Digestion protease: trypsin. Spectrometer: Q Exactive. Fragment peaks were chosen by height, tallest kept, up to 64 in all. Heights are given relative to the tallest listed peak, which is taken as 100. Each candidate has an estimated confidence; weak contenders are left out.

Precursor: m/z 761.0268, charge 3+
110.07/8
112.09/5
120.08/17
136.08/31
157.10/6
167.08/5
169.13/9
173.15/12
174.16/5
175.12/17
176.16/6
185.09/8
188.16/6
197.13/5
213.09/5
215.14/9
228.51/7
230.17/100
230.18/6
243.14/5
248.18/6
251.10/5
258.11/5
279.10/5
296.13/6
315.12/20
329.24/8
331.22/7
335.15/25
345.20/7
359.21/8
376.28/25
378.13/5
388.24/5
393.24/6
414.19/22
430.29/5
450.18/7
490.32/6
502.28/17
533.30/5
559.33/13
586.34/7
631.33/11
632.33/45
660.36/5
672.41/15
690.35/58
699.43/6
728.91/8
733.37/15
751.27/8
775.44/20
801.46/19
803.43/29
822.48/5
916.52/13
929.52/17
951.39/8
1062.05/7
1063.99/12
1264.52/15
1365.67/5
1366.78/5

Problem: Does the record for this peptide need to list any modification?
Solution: Reportable modification: yes; a TMT 6/10/11-plex tag on the N-terminus and carbamidomethylation on C18.

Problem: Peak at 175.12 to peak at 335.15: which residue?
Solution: Spacing 160.03 -> cysteine (C) with carbamidomethylation, residue mass 160.03.

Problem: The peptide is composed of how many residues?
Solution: It has 19 residues.

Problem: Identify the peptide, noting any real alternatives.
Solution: [+229.1629]-GTNMGILTPSESLGEDDC[+57.0215]R 0.99

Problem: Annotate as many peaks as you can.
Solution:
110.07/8 none
112.09/5 imm R-NH3
120.08/17 none
136.08/31 none
157.10/6 none
167.08/5 none
169.13/9 none
173.15/12 none
174.16/5 none
175.12/17 y1
176.16/6 none
185.09/8 none
188.16/6 none
197.13/5 none
213.09/5 none
215.14/9 none
228.51/7 none
230.17/100 cleaved tag
230.18/6 none
243.14/5 none
248.18/6 none
251.10/5 none
258.11/5 none
279.10/5 none
296.13/6 none
315.12/20 none
329.24/8 none
331.22/7 none
335.15/25 y2
345.20/7 none
359.21/8 none
376.28/25 none
378.13/5 none
388.24/5 b2
393.24/6 none
414.19/22 none
430.29/5 none
450.18/7 y3
490.32/6 none
502.28/17 b3
533.30/5 none
559.33/13 none
586.34/7 none
631.33/11 none
632.33/45 none
660.36/5 none
672.41/15 none
690.35/58 b5
699.43/6 none
728.91/8 none
733.37/15 none
751.27/8 y6
775.44/20 a6
801.46/19 none
803.43/29 b6
822.48/5 none
916.52/13 b7
929.52/17 none
951.39/8 y8
1062.05/7 none
1063.99/12 none
1264.52/15 y11
1365.67/5 none
1366.78/5 none

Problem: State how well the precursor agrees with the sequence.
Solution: The calculated m/z is 761.0261, so the error is +0.9 ppm.